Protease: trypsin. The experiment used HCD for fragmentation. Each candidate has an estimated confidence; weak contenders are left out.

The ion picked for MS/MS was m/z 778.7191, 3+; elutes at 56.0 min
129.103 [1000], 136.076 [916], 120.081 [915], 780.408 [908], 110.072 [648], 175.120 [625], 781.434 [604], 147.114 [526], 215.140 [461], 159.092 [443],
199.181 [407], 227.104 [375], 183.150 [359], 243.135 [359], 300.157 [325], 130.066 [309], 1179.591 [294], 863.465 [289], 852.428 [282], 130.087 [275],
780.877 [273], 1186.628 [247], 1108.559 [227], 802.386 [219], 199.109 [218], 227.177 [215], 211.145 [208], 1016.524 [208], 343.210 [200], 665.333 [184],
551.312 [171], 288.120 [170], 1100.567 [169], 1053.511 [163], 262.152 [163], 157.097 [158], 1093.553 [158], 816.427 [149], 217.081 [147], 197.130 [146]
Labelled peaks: y1 (175.12) | y3 (343.21) | y5 (551.31) | y10 (1108.56) | y11 (1179.59) | b2 (243.14) | b3 (300.16) | a2 (215.14) | SEA internal (288.12) | immonium H (110.07)
Putative peptide: IEGVSEALNEIASQNLDHAPAR - 85% / another sequence or form - 15%
Modified residues: none; Formula: C98H160N30O36; Precursor error: -11.0 ppm; Explained intensity: 25%; Backbone bonds with an ion: 7 of 21; Residues the ladder does not order: I1-E2, V4-I11, S13-D17, H18-A19, P20-A21